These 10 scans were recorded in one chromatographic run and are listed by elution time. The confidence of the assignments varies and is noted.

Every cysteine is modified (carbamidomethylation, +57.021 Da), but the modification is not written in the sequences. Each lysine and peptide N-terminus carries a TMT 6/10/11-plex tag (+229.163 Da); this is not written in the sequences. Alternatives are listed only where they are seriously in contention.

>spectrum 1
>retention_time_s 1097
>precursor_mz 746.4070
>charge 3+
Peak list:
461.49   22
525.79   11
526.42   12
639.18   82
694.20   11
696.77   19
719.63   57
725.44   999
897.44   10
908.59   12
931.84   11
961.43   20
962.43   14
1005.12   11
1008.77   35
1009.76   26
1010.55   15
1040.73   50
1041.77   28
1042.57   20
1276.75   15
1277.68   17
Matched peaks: 461.49 (y4^2+), 1276.75 (y7), 639.18 (y7^2+), 961.43 (b7), 962.43 (b7 iso1)
Top candidate: EM[Oxidation]ANAAQPEESTKK
ID confidence: probable
Error: +0.6 ppm | Backbone bonds with an ion: 2 of 13 | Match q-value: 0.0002

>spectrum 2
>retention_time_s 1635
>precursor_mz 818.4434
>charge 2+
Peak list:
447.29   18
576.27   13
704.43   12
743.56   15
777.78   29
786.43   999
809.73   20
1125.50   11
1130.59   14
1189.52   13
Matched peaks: 447.29 (y2), 576.27 (y3), 704.43 (y4), 1189.52 (b8)
Top candidate: M[Oxidation]ENQALQEAK
ID confidence: probable
Error: +1.2 ppm | Backbone bonds with an ion: 3 of 9 | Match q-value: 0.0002

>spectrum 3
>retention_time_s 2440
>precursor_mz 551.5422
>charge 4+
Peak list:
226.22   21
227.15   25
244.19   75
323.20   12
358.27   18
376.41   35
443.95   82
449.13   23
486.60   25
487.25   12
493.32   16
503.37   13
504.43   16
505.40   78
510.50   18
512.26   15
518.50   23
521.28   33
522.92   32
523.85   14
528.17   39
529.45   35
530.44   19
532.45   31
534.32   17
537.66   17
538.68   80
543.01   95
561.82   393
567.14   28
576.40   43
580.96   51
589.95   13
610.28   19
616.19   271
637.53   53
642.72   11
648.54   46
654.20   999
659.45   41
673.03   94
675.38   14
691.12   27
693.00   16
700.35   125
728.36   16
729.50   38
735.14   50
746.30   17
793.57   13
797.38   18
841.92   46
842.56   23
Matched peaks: 659.45 (b4), 616.19 (b9^2+), 673.03 (y11^2+ or b10^2+)
Top candidate: DSLNEAWADLLELLDTR
ID confidence: probable
Error: +1.2 ppm | Backbone bonds with an ion: 2 of 16 | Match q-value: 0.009

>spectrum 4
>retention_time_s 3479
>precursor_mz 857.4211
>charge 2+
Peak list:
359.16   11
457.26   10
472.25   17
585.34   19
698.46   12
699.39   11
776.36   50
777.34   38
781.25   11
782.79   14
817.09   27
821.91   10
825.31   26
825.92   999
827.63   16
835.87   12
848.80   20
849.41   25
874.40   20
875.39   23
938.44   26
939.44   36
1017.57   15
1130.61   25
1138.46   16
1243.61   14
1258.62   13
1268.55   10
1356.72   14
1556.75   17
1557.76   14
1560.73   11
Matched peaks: 776.36 (y7), 938.44 (b6)
Top candidate: AM[Oxidation]EFVDVTESNAR
ID confidence: possible

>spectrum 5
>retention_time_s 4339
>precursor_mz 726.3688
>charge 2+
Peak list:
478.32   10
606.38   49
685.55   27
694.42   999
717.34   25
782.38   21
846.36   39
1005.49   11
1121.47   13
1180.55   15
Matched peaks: 846.36 (y7), 1121.47 (y9), 478.32 (b2), 606.38 (b3), 1180.55 (b8), 685.55 (b4-H2O), 717.34 (precursor-H2O^2+)
Top candidate: TFQPGSWM[Oxidation]PR
ID confidence: probable
Error: +0.0 ppm | Backbone bonds with an ion: 4 of 9 | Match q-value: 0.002

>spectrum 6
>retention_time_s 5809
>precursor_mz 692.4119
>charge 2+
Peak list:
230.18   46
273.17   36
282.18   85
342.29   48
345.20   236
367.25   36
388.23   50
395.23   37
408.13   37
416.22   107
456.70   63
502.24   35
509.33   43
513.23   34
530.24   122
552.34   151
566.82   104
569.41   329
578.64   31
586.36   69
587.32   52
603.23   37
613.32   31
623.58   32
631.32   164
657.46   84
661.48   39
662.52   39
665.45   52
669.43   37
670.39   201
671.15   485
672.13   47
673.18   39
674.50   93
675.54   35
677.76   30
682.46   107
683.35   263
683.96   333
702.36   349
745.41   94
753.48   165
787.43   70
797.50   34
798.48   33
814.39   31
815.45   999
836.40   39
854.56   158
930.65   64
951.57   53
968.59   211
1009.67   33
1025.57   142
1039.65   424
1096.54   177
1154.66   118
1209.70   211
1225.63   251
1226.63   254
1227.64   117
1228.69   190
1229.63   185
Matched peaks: 569.41 (y5), 682.46 (y6), 753.48 (y7), 854.56 (y8), 968.59 (y9), 1039.65 (y10), 345.20 (b1), 416.22 (b2), 530.24 (b3), 631.32 (b4), 702.36 (b5), 815.45 (b6), 1025.57 (b8), 1096.54 (b9), 1209.70 (b10), 552.34 (y5-NH3), 665.45 (y6-NH3), 951.57 (y9-NH3), 513.23 (b3-NH3), 613.32 (b4-H2O), 797.50 (b6-H2O), 388.23 (a2), 502.24 (a3), 603.23 (a4), 787.43 (a6), 683.35 (precursor-H2O^2+)
Top candidate: DANTALPLALR
ID confidence: confident
Error: +0.6 ppm | Backbone bonds with an ion: 9 of 10 | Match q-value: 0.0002

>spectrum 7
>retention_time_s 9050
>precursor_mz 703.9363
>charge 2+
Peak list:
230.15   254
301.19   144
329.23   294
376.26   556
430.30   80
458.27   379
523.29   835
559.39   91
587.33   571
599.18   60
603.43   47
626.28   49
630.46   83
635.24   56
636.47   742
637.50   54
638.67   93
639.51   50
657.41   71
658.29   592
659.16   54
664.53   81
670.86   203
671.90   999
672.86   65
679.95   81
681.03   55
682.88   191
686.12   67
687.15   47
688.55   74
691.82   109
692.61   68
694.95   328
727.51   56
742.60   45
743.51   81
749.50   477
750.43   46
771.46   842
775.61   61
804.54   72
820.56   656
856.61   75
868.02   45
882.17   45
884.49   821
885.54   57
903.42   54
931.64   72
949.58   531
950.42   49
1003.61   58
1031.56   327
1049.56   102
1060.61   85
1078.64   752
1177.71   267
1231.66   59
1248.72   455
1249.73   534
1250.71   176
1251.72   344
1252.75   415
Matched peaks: 376.26 (y1), 523.29 (y2), 636.47 (y3), 749.50 (y4), 820.56 (y5), 949.58 (y6), 1078.64 (y7), 329.23 (b1), 458.27 (b2), 587.33 (b3), 658.29 (b4), 771.46 (b5), 884.49 (b6), 1031.56 (b7), 931.64 (y6-H2O), 1060.61 (y7-H2O), 301.19 (a1), 430.30 (a2), 559.39 (a3), 743.51 (a5), 856.61 (a6), 1003.61 (a7), 694.95 (precursor-H2O^2+), 637.50 (y3 iso1), 659.16 (b4 iso1), 750.43 (y4 iso1), 885.54 (b6 iso1), 950.42 (y6 iso1)
Top candidate: VEEALLFK
ID confidence: confident
Error: -0.4 ppm | Backbone bonds with an ion: 7 of 7 | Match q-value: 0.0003

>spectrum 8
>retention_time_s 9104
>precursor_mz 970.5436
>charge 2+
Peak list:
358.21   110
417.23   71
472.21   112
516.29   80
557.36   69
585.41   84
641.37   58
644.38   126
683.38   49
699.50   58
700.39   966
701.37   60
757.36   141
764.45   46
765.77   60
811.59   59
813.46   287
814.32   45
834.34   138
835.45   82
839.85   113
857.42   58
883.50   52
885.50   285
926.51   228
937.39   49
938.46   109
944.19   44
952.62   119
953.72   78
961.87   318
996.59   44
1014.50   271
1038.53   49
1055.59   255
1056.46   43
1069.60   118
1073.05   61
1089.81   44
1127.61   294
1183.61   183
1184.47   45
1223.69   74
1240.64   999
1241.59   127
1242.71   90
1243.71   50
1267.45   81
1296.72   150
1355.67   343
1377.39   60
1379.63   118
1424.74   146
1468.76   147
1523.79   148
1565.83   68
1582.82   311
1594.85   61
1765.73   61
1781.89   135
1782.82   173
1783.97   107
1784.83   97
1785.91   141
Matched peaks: 417.23 (y4), 516.29 (y5), 644.38 (y6), 757.36 (y7), 885.50 (y8), 1014.50 (y9), 1127.61 (y10), 1240.64 (y11), 1355.67 (y12), 1468.76 (y13), 1582.82 (y14), 358.21 (b1), 472.21 (b2), 585.41 (b3), 700.39 (b4), 813.46 (b5), 926.51 (b6), 1055.59 (b7), 1183.61 (b8), 1296.72 (b9), 1424.74 (b10), 1523.79 (b11), 1594.85 (b12), 996.59 (y9-H2O), 1223.69 (y11-NH3), 1565.83 (y14-NH3), 683.38 (b4-NH3), 1038.53 (b7-NH3), 557.36 (a3), 961.87 (precursor-H2O^2+), 701.37 (b4 iso1), 814.32 (b5 iso1), 1056.46 (b7 iso1), 1184.47 (b8 iso1), 1241.59 (y11 iso1)
Top candidate: QNLDLLEQLQVANGR
ID confidence: confident
Error: +1.9 ppm | Backbone bonds with an ion: 12 of 14 | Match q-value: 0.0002

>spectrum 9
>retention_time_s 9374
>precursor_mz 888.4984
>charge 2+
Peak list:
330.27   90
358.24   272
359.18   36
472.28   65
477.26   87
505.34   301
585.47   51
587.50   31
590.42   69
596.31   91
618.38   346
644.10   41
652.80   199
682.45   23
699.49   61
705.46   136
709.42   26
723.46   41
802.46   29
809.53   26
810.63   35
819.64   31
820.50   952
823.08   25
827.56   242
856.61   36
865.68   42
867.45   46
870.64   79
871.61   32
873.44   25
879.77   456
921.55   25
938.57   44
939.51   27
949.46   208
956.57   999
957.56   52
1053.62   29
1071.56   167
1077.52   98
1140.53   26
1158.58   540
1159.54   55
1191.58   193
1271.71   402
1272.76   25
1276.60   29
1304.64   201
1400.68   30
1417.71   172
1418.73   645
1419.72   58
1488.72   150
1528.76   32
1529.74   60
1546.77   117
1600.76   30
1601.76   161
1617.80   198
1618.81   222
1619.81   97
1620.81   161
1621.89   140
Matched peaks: 472.28 (y4), 585.47 (y5), 699.49 (y6), 827.56 (y7), 956.57 (y8), 1071.56 (y9), 1158.58 (y10), 1271.71 (y11), 1418.73 (y12), 358.24 (b1), 505.34 (b2), 618.38 (b3), 705.46 (b4), 820.50 (b5), 949.46 (b6), 1077.52 (b7), 1191.58 (b8), 1304.64 (b9), 1417.71 (b10), 1488.72 (b11), 1601.76 (b12), 682.45 (y6-NH3), 809.53 (y7-H2O), 938.57 (y8-H2O), 1053.62 (y9-H2O), 1140.53 (y10-H2O), 802.46 (b5-H2O), 330.27 (a1), 477.26 (a2), 590.42 (a3), 921.55 (a6), 1276.60 (a9), 879.77 (precursor-H2O^2+), 957.56 (y8 iso1), 1159.54 (y10 iso1), 1272.76 (y11 iso1), 1419.72 (y12 iso1)
Top candidate: QFLSDEQNILALR
ID confidence: confident
Error: +2.4 ppm | Backbone bonds with an ion: 12 of 12 | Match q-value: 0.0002

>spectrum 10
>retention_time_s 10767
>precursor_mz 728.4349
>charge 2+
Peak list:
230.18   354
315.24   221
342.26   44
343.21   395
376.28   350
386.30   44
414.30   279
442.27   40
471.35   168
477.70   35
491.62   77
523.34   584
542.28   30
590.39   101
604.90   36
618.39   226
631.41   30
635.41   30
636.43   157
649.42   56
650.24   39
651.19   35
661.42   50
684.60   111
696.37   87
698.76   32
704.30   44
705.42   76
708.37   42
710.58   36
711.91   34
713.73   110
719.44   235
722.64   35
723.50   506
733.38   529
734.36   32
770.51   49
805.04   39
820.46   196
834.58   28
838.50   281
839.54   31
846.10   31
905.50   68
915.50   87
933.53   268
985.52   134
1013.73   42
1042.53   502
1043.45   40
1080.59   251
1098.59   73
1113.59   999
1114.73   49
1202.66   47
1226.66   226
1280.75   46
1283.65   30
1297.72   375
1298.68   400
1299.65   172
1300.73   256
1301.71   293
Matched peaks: 376.28 (y1), 523.34 (y2), 636.43 (y3), 723.50 (y4), 838.50 (y5), 985.52 (y6), 1042.53 (y7), 1113.59 (y8), 343.21 (b1), 414.30 (b2), 471.35 (b3), 618.39 (b4), 733.38 (b5), 820.46 (b6), 933.53 (b7), 1080.59 (b8), 915.50 (b7-H2O), 315.24 (a1), 386.30 (a2), 590.39 (a4), 905.50 (a7), 719.44 (precursor-H2O^2+), 734.36 (b5 iso1), 839.54 (y5 iso1), 1043.45 (y7 iso1), 1114.73 (y8 iso1)
Top candidate: IAGFDSIFK
ID confidence: confident
Error: +0.9 ppm | Backbone bonds with an ion: 8 of 8 | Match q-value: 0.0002

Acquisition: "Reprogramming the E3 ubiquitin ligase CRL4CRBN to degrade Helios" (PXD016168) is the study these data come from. This sample is of Homo sapiens origin. Conditions of this sample: run type: fraction series; strain: Jurkat; material: cells; health: T-cell acute lymphoblastic leukemia cell line; time: 4 hours; tmt channels: vehicle (DMSO) x3, ALV1 1 µM, ALV2 1 µM; fraction: 5. Protein cleavage by trypsin. Mass spectrometer Orbitrap Fusion Lumos, fragmentation CID. Expect fragment mass errors of up to 0.5 m/z.